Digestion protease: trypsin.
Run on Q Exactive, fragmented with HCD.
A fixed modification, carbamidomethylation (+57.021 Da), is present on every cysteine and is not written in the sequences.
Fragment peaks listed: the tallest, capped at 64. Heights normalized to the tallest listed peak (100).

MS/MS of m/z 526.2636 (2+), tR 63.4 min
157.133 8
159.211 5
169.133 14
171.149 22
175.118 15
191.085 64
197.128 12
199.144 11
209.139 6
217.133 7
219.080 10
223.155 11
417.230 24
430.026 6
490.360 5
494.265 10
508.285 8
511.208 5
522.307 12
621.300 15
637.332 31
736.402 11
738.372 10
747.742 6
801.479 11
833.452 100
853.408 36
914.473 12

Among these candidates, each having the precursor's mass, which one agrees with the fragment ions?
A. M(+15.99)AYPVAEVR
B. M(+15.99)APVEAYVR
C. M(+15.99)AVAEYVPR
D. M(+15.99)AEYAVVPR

(B)

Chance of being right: 99%
Peaks accounted for: {"833.45": "y(7)", "191.09": "a(2)", "637.33": "y(5)", "417.23": "y(7)²⁺", "175.12": "y(1)", "169.13": "internal PV-CO", "197.13": "internal PV", "736.40": "y(6)", "494.27": "prec-CH4SO²⁺", "219.08": "b(2)", "508.29": "y(4)"}